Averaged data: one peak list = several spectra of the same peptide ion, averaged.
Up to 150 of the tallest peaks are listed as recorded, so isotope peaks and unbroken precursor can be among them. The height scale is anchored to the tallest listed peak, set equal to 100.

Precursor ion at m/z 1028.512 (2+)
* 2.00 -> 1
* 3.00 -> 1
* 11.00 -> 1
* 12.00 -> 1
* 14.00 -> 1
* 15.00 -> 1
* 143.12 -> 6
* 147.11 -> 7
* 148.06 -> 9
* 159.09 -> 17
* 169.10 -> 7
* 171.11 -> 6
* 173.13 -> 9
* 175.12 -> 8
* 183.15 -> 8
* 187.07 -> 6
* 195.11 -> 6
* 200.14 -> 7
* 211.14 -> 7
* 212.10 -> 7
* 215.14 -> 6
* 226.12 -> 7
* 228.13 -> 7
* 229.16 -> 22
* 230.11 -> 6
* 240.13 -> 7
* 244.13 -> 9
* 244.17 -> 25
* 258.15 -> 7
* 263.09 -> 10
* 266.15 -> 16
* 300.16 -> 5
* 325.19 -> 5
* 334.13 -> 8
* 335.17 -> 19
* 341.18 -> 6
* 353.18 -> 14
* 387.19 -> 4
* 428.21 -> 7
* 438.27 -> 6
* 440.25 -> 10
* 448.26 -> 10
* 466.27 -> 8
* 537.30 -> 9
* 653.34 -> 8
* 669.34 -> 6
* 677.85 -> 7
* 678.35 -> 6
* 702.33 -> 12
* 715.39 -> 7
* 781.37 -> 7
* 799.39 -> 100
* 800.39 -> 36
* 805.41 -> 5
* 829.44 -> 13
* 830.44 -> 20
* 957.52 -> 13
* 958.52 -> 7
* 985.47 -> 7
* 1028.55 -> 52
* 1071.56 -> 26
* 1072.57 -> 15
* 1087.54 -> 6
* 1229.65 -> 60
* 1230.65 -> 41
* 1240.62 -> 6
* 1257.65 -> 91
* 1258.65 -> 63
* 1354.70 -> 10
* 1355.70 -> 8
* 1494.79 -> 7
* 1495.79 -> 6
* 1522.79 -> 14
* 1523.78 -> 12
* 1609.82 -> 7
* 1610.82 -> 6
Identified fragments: {"143.12": "a2", "148.06": "y1", "159.09": "W immonium", "169.10": "internal PA", "171.11": "b2", "187.07": "internal AD", "195.11": "internal PP", "240.13": "b3-H2O", "258.15": "b3", "263.09": "y2", "266.15": "internal PPA", "300.16": "internal IAD", "334.13": "y3", "353.18": "internal PPAS", "387.19": "internal SIAD", "440.25": "internal PASIA", "466.27": "internal PPASI", "537.30": "internal PPASIA", "669.34": "b12-NH3^2", "677.85": "b12^2", "678.35": "b12^2+i", "702.33": "y7", "715.39": "b7", "781.37": "y8-H2O", "799.39": "y8", "800.39": "y8+i", "805.41": "b15^2", "957.52": "b9", "958.52": "b9+i", "985.47": "y9", "1071.56": "b10", "1072.57": "b10+i", "1229.65": "a11", "1230.65": "a11+i", "1240.62": "b11-NH3", "1257.65": "b11", "1258.65": "b11+i", "1354.70": "b12", "1355.70": "b12+i", "1494.79": "a14", "1495.79": "a14+i", "1522.79": "b14", "1523.78": "b14+i", "1609.82": "b15", "1610.82": "b15+i"}
Best hit: GLSLGMRLENWPPASIADE
Posterior probability: 0.99
Modifications: none
Monoisotopic mass: 2055.0095 Da
Explained intensity: 72%
Cleavages seen: 12 of 18
Protein match: DNA-directed RNA polymerase subunit alpha (rpoA, P0A7Z4)
Protein's organism: Escherichia coli

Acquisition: The material is from Escherichia coli. Which fragmentation method? HCD.